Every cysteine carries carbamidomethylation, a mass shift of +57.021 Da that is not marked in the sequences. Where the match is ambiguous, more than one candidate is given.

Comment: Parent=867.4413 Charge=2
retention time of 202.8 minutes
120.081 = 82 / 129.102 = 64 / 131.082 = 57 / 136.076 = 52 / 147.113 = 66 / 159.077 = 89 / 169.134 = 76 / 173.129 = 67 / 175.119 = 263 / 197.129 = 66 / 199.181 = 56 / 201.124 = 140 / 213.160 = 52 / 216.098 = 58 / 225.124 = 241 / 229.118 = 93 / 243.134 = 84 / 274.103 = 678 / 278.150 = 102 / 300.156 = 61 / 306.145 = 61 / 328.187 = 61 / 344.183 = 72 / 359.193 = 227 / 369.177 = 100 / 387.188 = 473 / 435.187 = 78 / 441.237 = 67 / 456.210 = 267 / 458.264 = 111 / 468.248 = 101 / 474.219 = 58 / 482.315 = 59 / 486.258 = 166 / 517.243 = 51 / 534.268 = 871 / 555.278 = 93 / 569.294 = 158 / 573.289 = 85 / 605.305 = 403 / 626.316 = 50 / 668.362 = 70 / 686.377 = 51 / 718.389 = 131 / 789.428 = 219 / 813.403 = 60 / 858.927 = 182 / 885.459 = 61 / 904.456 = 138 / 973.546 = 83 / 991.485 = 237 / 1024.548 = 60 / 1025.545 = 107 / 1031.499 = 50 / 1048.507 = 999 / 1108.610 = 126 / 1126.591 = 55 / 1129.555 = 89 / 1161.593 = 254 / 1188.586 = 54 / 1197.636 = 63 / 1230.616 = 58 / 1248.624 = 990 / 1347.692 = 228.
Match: SADLVSLGSDALAPFDR
Assignment confidence: high, 99%
Calculated monoisotopic mass: 1732.8632 Da | Precursor error: +2.8 ppm | Intensity explained: 76%
Fragment assignments:
y1: 175.119
y4: 534.268
y5: 605.305
y6: 718.389
y7: 789.428
y8: 904.456
y9: 991.485
y10: 1048.507
y11: 1161.593
y12: 1248.624
y13: 1347.692
b2: 159.077
b3: 274.103
b4: 387.188
b5: 486.258
b6: 573.289
b7: 686.377
y4-NH3: 517.243
y12-H2O: 1230.616
b4-H2O: 369.177
b5-H2O: 468.248
b6-H2O: 555.278
b7-H2O: 668.362
a2: 131.082
a4: 359.193
a5: 458.264
precursor-NH3²⁺: 858.927
int SL-CO: 173.129
int SL: 201.124
int LV: 213.160
int DL: 229.118
int ADL: 300.156
int DLV: 328.187
immonium F: 120.081

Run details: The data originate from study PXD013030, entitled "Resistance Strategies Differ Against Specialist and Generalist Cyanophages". Recorded for this sample: organism: Synechococcus; treatment: cyanophage infection. The protein sample was treated with trypsin for digestion. Instrument = Q Exactive; fragmentation = HCD.